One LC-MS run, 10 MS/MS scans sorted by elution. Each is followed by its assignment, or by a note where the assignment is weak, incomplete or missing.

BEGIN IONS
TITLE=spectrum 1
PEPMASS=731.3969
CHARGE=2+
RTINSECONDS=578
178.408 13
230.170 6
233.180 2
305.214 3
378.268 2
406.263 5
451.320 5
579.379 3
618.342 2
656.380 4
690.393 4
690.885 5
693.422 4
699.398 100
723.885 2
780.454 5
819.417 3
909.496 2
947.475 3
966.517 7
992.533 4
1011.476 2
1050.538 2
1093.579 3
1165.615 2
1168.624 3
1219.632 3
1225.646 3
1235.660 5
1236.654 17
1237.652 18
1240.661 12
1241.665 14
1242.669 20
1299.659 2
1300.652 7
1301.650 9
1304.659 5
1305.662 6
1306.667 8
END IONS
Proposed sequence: [+304.2071]-TM[+15.9949]ESNQK[+304.2071]
Reliability: 90%
Fragment matches: whole tag (305.214), a1 (378.268), b1 (406.263), y1 (451.320), y2 (579.379), b3-64 (618.342), y3 (693.422), precursor-64^2 (699.398), y4 (780.454), b5-64 (819.417), y5 (909.496), b6-64 (947.475), y6-64 (992.533), b6 (1011.476)

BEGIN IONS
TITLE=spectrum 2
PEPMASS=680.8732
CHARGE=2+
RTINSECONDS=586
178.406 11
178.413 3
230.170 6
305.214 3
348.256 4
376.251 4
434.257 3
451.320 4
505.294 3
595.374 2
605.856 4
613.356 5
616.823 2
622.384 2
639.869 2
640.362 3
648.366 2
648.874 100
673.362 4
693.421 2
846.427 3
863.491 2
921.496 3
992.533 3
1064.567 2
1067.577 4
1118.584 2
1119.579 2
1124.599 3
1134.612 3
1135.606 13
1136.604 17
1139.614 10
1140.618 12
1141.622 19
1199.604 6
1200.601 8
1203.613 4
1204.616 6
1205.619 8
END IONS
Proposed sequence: [+304.2071]-AEM[+15.9949]NGSK[+304.2071]
Reliability: 90%
Fragment matches: whole tag (305.214), a1 (348.256), b1 (376.251), y1 (451.320), b2 (505.294), y3 (595.374), precursor-64^2 (648.874), b6-64 (846.427), y6-64 (921.496)

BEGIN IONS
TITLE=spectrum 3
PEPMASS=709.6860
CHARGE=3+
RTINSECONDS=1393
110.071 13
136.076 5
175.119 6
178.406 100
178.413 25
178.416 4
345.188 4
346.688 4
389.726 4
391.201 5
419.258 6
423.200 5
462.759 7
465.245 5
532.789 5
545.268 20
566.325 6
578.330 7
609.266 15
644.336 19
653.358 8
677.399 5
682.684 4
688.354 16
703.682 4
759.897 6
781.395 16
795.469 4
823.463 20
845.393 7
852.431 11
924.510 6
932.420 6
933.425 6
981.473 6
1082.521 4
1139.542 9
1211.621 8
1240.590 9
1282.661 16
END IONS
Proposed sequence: [+304.2071]-NFSGLTGTEAHVAESM[+15.9949]R
Reliability: 99%
Fragment matches: immonium H (110.071), y1 (175.119), y3-64 (345.188), y7-64^2 (391.201), b1 (419.258), y7^2 (423.200), y5-64 (545.268), b2 (566.325), y5 (609.266), y6-64 (644.336), b3 (653.358), precursor-64^3 (688.354), precursor-18^3 (703.682), b12^2 (759.897), y7-64 (781.395), a5 (795.469), b5 (823.463), y7 (845.393), y8-64 (852.431), b6 (924.510), y9-64 (981.473), y10-64 (1082.521), y11-64 (1139.542), b9 (1211.621), y12-64 (1240.590), b10 (1282.661)

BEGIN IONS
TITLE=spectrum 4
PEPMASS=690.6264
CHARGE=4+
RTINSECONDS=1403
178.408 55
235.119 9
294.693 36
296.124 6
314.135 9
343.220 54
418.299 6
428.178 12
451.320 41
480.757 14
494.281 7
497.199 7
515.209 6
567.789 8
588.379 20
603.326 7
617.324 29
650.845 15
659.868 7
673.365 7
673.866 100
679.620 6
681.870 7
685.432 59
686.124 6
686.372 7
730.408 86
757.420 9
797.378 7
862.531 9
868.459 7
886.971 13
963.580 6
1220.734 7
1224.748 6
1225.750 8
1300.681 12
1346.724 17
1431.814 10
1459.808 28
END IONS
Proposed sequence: [+304.2071]-GTRPEDSSVLIPTDNSTPHK[+304.2071]
Reliability: 90%
Fragment matches: internal PH (235.119), y2^2 (294.693), internal PTD-18 (296.124), internal PTD (314.135), y3^2 (343.220), internal PTDN (428.178), y1 (451.320), b6^2 (480.757), y6^2 (494.281), internal PTDNS (515.209), b8^2 (567.789), y2 (588.379), b9^2 (617.324), y9^2 (650.845), b10^2 (673.866), y3 (685.432), precursor-18^4 (686.124), precursor-17^4 (686.372), b11^2 (730.408), b14^2 (886.971), y9 (1300.681), b10 (1346.724), a11 (1431.814), b11 (1459.808)

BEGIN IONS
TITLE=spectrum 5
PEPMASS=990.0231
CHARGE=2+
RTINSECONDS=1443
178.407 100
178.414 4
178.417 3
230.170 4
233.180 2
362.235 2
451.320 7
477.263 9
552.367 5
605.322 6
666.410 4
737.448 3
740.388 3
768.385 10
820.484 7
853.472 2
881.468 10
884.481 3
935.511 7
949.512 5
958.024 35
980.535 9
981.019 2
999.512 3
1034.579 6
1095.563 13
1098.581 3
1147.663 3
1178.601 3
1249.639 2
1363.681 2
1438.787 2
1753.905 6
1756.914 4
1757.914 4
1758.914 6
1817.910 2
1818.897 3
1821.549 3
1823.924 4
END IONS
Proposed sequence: [+304.2071]-GDQYIVDM[+15.9949]ANTK[+304.2071]
Reliability: 99%
Fragment matches: b1 (362.235), y1 (451.320), b2 (477.263), y2 (552.367), b3 (605.322), y3 (666.410), y4 (737.448), a4 (740.388), b4 (768.385), y5-64 (820.484), a5 (853.472), b5 (881.468), y5 (884.481), y6-64 (935.511), precursor-64^2 (958.024), b6 (980.535), precursor-18^2 (981.019), y6 (999.512), y7-64 (1034.579), b7 (1095.563), y7 (1098.581), y8-64 (1147.663), b8-64 (1178.601), b9-64 (1249.639), b10-64 (1363.681), y10-64 (1438.787)

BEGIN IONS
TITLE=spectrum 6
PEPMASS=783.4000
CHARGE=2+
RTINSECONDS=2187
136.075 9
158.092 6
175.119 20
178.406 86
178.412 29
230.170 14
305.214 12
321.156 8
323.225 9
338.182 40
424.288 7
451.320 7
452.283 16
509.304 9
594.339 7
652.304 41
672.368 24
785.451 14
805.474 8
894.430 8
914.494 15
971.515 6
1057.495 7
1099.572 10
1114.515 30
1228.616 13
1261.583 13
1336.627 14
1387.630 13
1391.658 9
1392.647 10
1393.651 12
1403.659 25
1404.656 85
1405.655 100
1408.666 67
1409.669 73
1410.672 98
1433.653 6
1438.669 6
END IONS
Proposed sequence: [+304.2071]-FGYLEGQEYR
Reliability: 99%
Fragment matches: immonium Y (136.075), y1-17 (158.092), y1 (175.119), whole tag (305.214), y2-17 (321.156), y2 (338.182), a1 (424.288), b1 (452.283), b2 (509.304), y5 (652.304), b3 (672.368), b4 (785.451), y7 (894.430), b5 (914.494), b6 (971.515), y8 (1057.495), b7 (1099.572), y9 (1114.515), b8 (1228.616)

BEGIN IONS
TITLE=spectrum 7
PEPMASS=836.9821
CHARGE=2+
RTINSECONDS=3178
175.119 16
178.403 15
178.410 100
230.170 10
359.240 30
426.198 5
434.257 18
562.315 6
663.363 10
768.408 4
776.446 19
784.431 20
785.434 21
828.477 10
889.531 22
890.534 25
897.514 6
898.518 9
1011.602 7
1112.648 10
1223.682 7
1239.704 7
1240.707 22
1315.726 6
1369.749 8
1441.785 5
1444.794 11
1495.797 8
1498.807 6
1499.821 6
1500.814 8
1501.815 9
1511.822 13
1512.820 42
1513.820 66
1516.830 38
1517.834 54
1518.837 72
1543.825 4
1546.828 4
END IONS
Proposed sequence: [+304.2071]-EQTLLPVNDALR
Reliability: 99%
Fragment matches: y1 (175.119), y3 (359.240), internal PVND (426.198), b1 (434.257), b2 (562.315), b3 (663.363), b4 (776.446), y7 (784.431), b5 (889.531), b5+i (890.534), y8 (897.514), y11 (1239.704)

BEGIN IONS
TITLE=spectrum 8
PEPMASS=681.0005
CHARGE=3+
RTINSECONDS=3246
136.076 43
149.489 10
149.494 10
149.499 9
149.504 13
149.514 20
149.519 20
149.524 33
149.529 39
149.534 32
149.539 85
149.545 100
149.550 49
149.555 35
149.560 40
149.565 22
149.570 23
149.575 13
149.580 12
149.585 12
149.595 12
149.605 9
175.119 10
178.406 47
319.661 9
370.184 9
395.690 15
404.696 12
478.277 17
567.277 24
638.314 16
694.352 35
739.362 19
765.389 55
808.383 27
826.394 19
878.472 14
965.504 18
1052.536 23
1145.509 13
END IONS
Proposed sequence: [+304.2071]-M[+15.9949]DATSYSSIASEFGVR
Reliability: 99%
Fragment matches: immonium Y (136.076), y1 (175.119), y4 (478.277), b2 (567.277), b3 (638.314), y6 (694.352), b4 (739.362), y7 (765.389), b5-18 (808.383), b5 (826.394), y8 (878.472), y9 (965.504), y10 (1052.536), b8-18 (1145.509)

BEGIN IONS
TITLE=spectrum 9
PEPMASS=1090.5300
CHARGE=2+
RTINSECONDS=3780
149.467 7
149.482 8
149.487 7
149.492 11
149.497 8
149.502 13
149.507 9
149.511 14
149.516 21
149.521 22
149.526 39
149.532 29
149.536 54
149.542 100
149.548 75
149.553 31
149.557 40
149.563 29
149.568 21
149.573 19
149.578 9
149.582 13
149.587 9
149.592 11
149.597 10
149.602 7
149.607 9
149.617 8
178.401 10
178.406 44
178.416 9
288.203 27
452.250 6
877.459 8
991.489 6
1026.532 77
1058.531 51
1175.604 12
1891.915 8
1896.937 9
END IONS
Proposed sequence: [+304.2071]-M[+15.9949]LSSSDAITQEFM[+15.9949]DLR
Reliability: 60%
Lower-ranked matches: something else (40%)
Fragment matches: y2 (288.203), b1 (452.250), b6-64 (877.459), y8-64 (991.489), precursor-64^2 (1058.531), y10-64 (1175.604)

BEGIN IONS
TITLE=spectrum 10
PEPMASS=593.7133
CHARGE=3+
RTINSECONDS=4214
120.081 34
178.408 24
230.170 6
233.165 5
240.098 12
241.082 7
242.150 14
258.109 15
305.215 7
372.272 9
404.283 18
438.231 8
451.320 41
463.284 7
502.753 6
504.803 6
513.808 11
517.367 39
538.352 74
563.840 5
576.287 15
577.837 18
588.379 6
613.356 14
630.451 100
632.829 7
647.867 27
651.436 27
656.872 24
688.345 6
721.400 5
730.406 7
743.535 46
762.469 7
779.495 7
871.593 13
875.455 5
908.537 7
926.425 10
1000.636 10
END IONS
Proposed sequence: [+304.2071]-VILIQEQLSK[+304.2071]
Reliability: 99%
Fragment matches: internal QE-18 (240.098), internal IQ (242.150), internal QE (258.109), whole tag (305.215), b1 (404.283), y1 (451.320), b2 (517.367), y2 (538.352), b3 (630.451), y3 (651.436), b4 (743.535), y4-17 (762.469), y4 (779.495), b5 (871.593), y5 (908.537), b6 (1000.636)

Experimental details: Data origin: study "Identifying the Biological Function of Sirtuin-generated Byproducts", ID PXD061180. The sample originates from Homo sapiens. Sample conditions: strain: HCT116; material: cell lysate; extract: soluble fraction after 48-58 °C heat gradient; multiplexed treatments: water control, O-acetyl-ADP-ribose, ADP-ribose, nicotinamide, NAD, AMP (1 mM each). Peptides were produced with trypsin as the protease. Measured on Orbitrap Fusion Lumos (HCD).